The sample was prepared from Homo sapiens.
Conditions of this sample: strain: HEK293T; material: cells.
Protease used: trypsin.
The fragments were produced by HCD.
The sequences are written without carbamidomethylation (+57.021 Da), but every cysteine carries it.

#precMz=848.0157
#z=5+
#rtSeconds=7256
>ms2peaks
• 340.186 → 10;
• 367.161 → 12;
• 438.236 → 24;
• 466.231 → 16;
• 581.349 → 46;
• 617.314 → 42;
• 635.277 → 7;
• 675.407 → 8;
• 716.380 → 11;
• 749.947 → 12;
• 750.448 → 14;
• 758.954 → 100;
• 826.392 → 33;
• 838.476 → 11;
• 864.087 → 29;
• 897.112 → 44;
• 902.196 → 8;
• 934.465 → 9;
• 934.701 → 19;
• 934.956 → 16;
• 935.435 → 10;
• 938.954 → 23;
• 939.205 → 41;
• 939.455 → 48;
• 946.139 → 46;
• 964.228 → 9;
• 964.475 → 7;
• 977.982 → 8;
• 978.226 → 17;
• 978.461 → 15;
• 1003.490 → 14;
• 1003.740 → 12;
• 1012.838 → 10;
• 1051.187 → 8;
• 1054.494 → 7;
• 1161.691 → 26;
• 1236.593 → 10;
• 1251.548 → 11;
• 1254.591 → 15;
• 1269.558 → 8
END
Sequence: EPTGVEENKTDSLFVLPSRDDATPVRDEPMDAESITFK (prob. 0.60)
Neutral mass: 4235.042 Da
Labelled peaks:
m/z 367.161: b4-H2O
m/z 466.231: b5-H2O
m/z 826.392: y22+++
m/z 864.087: y23+++
m/z 897.112: y24+++
m/z 946.139: y25+++
m/z 1012.838: y27+++
m/z 1051.187: y28+++
m/z 1269.558: b12-H2O